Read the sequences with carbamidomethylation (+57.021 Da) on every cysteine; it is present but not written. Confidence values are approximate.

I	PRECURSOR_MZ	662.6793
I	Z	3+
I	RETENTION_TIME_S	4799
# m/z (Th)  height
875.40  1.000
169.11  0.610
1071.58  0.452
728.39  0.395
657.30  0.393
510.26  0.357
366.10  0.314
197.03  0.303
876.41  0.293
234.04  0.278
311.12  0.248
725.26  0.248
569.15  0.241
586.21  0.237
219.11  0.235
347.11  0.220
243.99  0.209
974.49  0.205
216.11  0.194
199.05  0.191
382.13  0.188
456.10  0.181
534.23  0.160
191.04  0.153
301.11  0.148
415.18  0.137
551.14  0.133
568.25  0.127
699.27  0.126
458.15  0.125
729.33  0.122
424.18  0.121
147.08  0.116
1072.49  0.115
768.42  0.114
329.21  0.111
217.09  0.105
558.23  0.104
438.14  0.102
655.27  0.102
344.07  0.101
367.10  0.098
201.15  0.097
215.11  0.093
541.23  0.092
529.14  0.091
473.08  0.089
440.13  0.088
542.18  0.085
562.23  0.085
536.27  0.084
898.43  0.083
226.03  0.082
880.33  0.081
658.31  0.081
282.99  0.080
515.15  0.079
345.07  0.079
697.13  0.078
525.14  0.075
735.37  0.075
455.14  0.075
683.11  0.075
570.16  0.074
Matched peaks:
147.08	y1
197.03	b2-H2O
215.11	b2
216.11	y2-H2O
234.04	y2
301.11	a3
311.12	b3-H2O
347.11	y3
438.14	y7++
440.13	b4-H2O
458.15	b4
510.26	y4
515.15	b5
536.27	y9++
558.23	a6
568.25	b6-H2O
586.21	b6
657.30	y5
658.31	y5 13C
699.27	b7
728.39	y6
729.33	y6 13C
768.42	b8-H2O
875.40	y7
876.41	y7 13C
974.49	y8
1071.58	y9
1072.49	y9 13C
Match: LTNEGAISEPVFAFYLSK (prob. 99%)
Modifications: none
Calculated mass: 1985.0146 Da
Error: +0.7 ppm
Intensity explained: 55%
Backbone bonds with an ion: 14 of 17
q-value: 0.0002
Neutral mass: 1985.016 Da
Order not fixed by the main ion series: L1-T2, N3-E4, S8-E9

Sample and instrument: The proteins underwent trypsin digestion. MS/MS fragmentation: HCD. Fragment m/z values are accurate only to about 0.5.